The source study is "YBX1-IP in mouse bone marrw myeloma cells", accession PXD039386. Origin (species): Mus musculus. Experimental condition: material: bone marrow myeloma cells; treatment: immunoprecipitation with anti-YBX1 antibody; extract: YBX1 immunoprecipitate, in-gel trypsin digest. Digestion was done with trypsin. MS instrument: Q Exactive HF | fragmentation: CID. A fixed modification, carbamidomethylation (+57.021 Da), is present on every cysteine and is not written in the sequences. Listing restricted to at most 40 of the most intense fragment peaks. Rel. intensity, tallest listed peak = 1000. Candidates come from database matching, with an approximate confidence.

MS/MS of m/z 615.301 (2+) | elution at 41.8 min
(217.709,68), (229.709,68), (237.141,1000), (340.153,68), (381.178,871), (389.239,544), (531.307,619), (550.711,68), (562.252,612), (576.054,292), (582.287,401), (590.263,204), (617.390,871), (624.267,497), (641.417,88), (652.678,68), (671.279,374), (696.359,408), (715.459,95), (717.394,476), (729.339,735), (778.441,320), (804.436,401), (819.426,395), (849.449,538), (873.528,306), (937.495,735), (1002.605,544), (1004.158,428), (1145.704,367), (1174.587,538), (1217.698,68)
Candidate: YESMINTMLK (prob. 0.60) / none of these (prob. 0.40)
Observed mass: 1228.587 Da
Labelled peaks: 937.495 y8, 624.267 b5